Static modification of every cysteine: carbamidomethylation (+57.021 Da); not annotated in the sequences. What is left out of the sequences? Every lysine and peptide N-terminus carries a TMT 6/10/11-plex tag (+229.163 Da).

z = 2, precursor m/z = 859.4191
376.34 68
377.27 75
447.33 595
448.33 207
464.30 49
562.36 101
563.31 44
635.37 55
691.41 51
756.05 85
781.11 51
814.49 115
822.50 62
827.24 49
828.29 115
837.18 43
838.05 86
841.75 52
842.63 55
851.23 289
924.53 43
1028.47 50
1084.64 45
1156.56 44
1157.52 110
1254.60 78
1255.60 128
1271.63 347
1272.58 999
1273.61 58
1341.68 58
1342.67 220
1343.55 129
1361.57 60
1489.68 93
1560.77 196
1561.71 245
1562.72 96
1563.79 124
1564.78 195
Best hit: FSGNCTMEDAK
How sure: confident, 99%
PTMs: only the fixed ones; Mass error: +1.1 ppm; Bond coverage: 8 of 10; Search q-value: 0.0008; Species: Homo sapiens; Neutral mass: 1716.824 Da; Specificity: one end was not made by the enzyme; Order not shown by the fragments: G3-N4, C5-T6
Annotated peaks: 376.34 is y1, 447.33 is y2, 562.36 is y3, 691.41 is y4, 822.50 is y5, 1341.68 is y10, 377.27 is b1, 464.30 is b2, 635.37 is b4, 1156.56 is b8, 1271.63 is b9, 1342.67 is b10, 851.23 is parent-NH3²⁺, 448.33 is y2 13C, 563.31 is y3 13C, 1343.55 is b10 13C

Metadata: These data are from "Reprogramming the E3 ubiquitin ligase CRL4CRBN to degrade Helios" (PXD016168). Sample from Homo sapiens. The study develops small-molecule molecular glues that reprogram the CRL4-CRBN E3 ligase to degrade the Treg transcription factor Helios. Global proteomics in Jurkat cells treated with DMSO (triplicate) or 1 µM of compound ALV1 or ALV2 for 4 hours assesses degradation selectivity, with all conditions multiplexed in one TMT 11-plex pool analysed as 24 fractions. Conditions of this sample: run type: fraction series; strain: Jurkat; material: cells; health: T-cell acute lymphoblastic leukemia cell line; time: 4 hours; tmt channels: vehicle (DMSO) x3, ALV1 1 µM, ALV2 1 µM; fraction: 23. Proteolysis was carried out with trypsin. Acquisition: CID on Orbitrap Fusion Lumos. Low-resolution MS/MS; allow 0.5 m/z on fragment masses.